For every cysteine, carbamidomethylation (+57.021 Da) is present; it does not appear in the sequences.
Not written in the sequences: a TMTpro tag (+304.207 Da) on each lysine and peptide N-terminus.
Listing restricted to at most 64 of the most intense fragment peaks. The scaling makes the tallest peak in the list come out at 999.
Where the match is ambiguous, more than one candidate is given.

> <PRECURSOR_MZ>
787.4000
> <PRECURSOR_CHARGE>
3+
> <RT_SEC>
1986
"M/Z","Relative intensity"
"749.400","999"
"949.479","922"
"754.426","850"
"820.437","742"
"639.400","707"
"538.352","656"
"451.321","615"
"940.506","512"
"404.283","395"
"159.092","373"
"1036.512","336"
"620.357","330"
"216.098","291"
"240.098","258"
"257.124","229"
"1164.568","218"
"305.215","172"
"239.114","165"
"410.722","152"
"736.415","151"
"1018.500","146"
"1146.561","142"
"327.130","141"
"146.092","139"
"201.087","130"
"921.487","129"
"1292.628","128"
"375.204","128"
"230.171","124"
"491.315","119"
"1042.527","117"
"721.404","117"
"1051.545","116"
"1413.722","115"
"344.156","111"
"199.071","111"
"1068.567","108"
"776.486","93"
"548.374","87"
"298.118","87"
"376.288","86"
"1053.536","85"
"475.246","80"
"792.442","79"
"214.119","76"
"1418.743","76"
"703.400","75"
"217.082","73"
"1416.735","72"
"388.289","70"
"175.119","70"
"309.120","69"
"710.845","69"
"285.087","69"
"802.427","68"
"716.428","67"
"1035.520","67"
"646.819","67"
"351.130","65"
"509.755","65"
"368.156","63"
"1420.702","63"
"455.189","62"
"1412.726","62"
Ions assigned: 451.32 (y1 +K), 538.35 (y2 +S), 639.40 (y3 +T), 754.43 (y4 +D), 940.51 (y5 +W), 1068.57 (y6 +Q), 404.28 (b1 +V), 491.32 (b2 +S), 620.36 (b3 +E), 749.40 (b4 +E), 820.44 (b5 +A), 949.48 (b6 +E), 1036.51 (b7 +S), 1164.57 (b8 +Q), 1292.63 (b9 +Q), 736.42 (y4-H2O), 1051.55 (y6-NH3), 802.43 (b5-H2O), 1018.50 (b7-H2O), 1146.56 (b8-H2O), 376.29 (a1), 721.40 (a4), 792.44 (a5), 921.49 (a6), 199.07 (SE-H2O internal), 201.09 (EA internal), 216.10 (SQ internal), 217.08 (SE internal), 257.12 (QQ internal), 344.16 (SQQ internal), 159.09 (Imm-W), 305.22 (whole tag)
Likeliest peptide: VSEEAESQQQWDTSK
Confidence: confident, 99%
PTMs: only the fixed ones
Molecular formula: C88[13C]14H160N22[15N]4O37
Calculated mass: 2359.1789 Da
Cleavages seen: 14 of 14
Precursor neutral mass: 2359.178 Da

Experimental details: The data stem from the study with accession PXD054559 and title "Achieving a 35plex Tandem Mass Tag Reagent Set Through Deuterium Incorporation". Organism: Homo sapiens. Experimental condition: material: cells. enzyme=trypsin. Fragmentation | HCD.